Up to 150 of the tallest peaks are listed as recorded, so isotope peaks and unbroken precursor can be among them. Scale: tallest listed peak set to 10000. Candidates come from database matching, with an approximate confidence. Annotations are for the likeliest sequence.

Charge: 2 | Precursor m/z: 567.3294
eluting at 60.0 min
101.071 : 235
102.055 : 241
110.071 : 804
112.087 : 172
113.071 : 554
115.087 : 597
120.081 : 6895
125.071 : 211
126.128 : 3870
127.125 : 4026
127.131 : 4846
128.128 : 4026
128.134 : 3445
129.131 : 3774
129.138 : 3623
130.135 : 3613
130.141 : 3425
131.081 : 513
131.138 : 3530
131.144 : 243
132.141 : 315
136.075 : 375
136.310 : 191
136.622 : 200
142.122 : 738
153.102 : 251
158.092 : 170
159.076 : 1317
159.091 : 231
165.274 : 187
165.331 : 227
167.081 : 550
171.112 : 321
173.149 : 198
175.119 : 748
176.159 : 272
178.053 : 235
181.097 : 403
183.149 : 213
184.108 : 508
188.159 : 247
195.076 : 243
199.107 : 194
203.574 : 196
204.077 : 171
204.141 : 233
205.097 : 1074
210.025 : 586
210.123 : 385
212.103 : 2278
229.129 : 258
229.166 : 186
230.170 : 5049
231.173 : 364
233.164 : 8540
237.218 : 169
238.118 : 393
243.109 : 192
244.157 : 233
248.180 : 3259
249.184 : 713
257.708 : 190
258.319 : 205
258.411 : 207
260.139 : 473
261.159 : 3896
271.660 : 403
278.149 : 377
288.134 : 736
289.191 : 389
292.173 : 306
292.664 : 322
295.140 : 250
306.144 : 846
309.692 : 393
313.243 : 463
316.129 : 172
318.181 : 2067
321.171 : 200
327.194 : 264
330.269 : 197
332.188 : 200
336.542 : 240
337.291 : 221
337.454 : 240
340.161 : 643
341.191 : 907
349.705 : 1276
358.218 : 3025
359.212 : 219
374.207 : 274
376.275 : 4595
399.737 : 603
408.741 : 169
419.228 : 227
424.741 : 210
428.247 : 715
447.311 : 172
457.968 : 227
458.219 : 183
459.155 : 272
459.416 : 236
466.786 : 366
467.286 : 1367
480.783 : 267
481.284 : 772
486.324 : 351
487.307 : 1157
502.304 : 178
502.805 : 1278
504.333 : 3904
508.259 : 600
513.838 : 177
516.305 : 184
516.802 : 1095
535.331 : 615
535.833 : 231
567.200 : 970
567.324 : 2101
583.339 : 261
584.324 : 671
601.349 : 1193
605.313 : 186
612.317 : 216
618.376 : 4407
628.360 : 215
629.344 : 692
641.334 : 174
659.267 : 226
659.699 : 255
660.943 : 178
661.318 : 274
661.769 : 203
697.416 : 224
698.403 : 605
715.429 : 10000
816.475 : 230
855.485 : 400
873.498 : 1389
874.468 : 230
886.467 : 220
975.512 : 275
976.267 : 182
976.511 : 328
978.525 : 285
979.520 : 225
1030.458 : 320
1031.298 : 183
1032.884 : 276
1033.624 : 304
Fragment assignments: 376.275 (y1 +K[+229.1629]); 504.333 (y2 +Q); 618.376 (y3 +N); 715.429 (y4 +P); 358.218 (y4++); 816.475 (y5 +T); 408.741 (y5++); 873.498 (y6 +G); 261.159 (b2 +LF); 318.181 (b3 +G); 419.228 (b4 +T); 486.324 (y2-H2O); 487.307 (y2-NH3); 601.349 (y3-NH3); 697.416 (y4-H2O); 698.403 (y4-NH3); 349.705 (y4-NH3++); 399.737 (y5-H2O++); 855.485 (y6-H2O); 428.247 (y6-H2O++); 612.317 (b6-H2O); 233.164 (a2); 567.324 (parent++); 131.081 (GT-CO internal); 159.076 (GT internal); 171.112 (TP-CO internal); 181.097 (TP-H2O internal); 184.108 (PN-CO internal); 199.107 (TP internal); 205.097 (FG internal); 212.103 (PN internal); 243.109 (NQ internal); 288.134 (FGT-H2O internal); 306.144 (FGT internal); 340.161 (PNQ internal); 101.071 (Q immonium); 120.081 (F immonium); 230.170 (intact tag); 126.128 (tag reporter); 127.125 (tag reporter); 127.131 (tag reporter); 128.128 (tag reporter); 128.134 (tag reporter); 129.131 (tag reporter); 129.138 (tag reporter); 130.135 (tag reporter); 130.141 (tag reporter); 131.138 (tag reporter); 131.144 (tag reporter); 132.141 (tag reporter iso1); 231.173 (intact tag iso1)
Proposed peptide: LFGTPNQK[+229.1629]
Estimated confidence: high
Modified residues: a TMT 6/10/11-plex tag on K8 | Elemental formula: C49[13C]4H85N12[15N]O14 | Precursor error: -0.1 ppm | Share of listed intensity explained: 75% | Cleavages seen: 6 of 7 | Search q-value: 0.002 | Protein match: Epidermal growth factor receptor (Egfr, Q01279) | Observed mass: 1132.644 Da

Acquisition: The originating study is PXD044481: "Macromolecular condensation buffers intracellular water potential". This one is from Mus musculus. Conditions of this sample: material: primary lung fibroblasts; tmt channels: control, hypoosmotic, hyperosmotic, low temperature, high temperature (duplicates) mixed in one run. Cleavage enzyme: trypsin. Mass spectrometer: Q Exactive. Fragmentation method: HCD.